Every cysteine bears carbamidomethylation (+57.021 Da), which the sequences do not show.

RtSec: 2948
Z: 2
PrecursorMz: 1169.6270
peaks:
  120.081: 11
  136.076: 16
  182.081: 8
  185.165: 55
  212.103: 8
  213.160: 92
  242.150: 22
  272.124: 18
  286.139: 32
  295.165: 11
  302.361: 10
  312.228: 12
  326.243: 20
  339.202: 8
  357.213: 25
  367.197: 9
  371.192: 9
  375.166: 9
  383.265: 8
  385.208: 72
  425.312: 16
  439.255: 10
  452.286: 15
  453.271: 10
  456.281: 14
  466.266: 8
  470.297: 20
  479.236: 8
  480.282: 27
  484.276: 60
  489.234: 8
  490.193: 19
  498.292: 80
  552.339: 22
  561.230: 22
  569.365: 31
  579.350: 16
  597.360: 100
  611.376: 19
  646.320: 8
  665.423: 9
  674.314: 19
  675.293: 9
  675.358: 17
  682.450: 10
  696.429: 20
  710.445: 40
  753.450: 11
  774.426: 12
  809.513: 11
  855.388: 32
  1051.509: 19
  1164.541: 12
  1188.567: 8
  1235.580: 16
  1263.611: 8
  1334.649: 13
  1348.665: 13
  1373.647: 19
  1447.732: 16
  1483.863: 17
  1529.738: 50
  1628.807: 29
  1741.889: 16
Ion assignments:
136.08,imm. Y
182.08,y1+
185.17,a2+
212.10,internal-PN
213.16,b2+
272.12,internal-GDV
286.14,internal-LGD
295.17,y2+
312.23,internal-VIV
326.24,b3+
375.17,internal-PNY
383.27,b4+
385.21,internal-VLGD
470.30,a5+
480.28,b5-H2O+
490.19,internal-PNYD
498.29,b5+
561.23,internal-PNYDA
569.37,a6+
579.35,b6-H2O+
597.36,b6+
674.31,internal-PNYDAL
682.45,a7+
710.45,b7+
809.51,b8+
855.39,y7+
1051.51,y9+
1188.57,y10+
1373.65,y12+
1483.86,b15+
1529.74,y14+
1628.81,y15+
1741.89,y16+
Best candidate: IVLGDVIVGVNAHPVPNYDALY, probability 99%
Chemical formula: C109H168N26O31
Monoisotopic mass: 2337.2369 Da
Matched intensity: 68%
Backbone bonds with an ion: 13 of 21
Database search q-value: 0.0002
Precursor neutral mass: 2337.239 Da

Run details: In terms of species, the sample is from Legionella pneumophila. The proteins were cleaved with trypsin. Spectra were acquired by HCD fragmentation; the instrument was Q Exactive.